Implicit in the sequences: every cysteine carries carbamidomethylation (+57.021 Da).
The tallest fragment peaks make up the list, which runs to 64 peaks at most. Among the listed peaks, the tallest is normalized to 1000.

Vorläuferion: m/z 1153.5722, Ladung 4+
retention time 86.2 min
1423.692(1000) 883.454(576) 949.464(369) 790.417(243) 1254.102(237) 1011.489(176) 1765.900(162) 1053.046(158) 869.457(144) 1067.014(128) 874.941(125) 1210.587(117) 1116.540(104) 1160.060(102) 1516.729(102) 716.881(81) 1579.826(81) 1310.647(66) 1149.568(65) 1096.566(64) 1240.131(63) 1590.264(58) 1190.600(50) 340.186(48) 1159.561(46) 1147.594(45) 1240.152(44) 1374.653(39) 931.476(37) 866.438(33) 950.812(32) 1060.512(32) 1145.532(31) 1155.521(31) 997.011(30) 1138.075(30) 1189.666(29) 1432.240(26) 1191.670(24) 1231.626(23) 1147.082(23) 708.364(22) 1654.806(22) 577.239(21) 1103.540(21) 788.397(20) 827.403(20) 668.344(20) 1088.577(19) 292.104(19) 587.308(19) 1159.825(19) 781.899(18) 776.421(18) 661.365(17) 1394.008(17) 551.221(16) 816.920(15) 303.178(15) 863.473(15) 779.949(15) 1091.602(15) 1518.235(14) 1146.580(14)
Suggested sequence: LHALSNLNNLVDQFWPEISTSVPIIESLYEDEEFDLHQR
Confidence in the match: highly likely, 90%
Competing matches: none
Calculated monoisotopic mass: 4610.2605 Da
Share of listed intensity explained: 82%
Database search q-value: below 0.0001
Residues whose order the peaks leave open: L1-N8, N9-V11, D12-Q13, P16-E17, P23-F34, D35-H37, Q38-R39
Fragment matches: y2 303.18; PEI internal 340.19; DQFW internal 577.24; y5 668.34; b13-NH3++ 708.36; b13++ 716.88; b14-NH3++ 781.90; b14++ 790.42; b8 863.47; b15-NH3++ 874.94; b15++ 883.45; y24+++ 949.46; y25+++ 1011.49; b18++ 1053.05; y26+++ 1060.51; y17++ 1067.01; b19++ 1096.57; y18++ 1116.54; b20-H2O++ 1138.08; b20++ 1147.08; y19++ 1160.06; b11 1189.67; b21++ 1190.60; y20++ 1210.59; b22-NH3++ 1231.63; b22++ 1240.13; y21++ 1254.10; y22++ 1310.65; y24++ 1423.69; y25++ 1516.73; b14 1579.83; y26++ 1590.26; b15 1765.90

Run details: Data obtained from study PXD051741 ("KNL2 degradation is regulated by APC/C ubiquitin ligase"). The sample was taken from Arabidopsis thaliana. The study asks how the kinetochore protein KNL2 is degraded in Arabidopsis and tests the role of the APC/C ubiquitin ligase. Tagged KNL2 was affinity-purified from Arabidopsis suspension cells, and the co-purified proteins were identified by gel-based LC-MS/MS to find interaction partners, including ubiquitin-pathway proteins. The sample: extract: IgG bead affinity purification, in-gel tryptic digest. Proteins were cut into peptides with trypsin. Tandem mass spectra were obtained on maXis.